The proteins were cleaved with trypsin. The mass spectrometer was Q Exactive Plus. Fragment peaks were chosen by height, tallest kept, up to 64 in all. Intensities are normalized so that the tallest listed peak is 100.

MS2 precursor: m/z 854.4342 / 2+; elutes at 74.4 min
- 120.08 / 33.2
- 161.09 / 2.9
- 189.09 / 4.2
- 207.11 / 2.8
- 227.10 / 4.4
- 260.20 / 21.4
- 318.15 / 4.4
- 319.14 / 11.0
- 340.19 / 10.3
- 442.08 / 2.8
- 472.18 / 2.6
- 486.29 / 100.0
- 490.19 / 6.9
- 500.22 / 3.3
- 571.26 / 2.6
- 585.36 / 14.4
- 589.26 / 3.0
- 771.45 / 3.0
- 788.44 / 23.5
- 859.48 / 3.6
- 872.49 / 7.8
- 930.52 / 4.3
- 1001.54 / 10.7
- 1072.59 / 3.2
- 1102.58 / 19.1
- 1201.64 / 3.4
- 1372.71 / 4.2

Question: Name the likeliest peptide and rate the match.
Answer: TSFGNVTETWVPELK
Confidence: confident, 99%

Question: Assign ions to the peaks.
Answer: 486.29 y4 | 120.08 F immonium | 260.20 y2 | 1102.58 y9 | 585.36 y5 | 319.14 int(FGN) | 1001.54 y8 | 340.19 int(PEL) | 872.49 y7 | 490.19 b5-NH3 | 318.15 b3-H2O | 227.10 int(PE) | 1372.71 y12 | 189.09 b2 | 1201.64 y10 | 589.26 b6-NH3 | 771.45 y6 | 161.09 a2

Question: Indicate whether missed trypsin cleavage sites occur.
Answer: No, none.

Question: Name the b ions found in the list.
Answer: b2.

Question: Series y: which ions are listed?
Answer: y2, y4, y5, y6, y7, y8, y9, y10 and y12.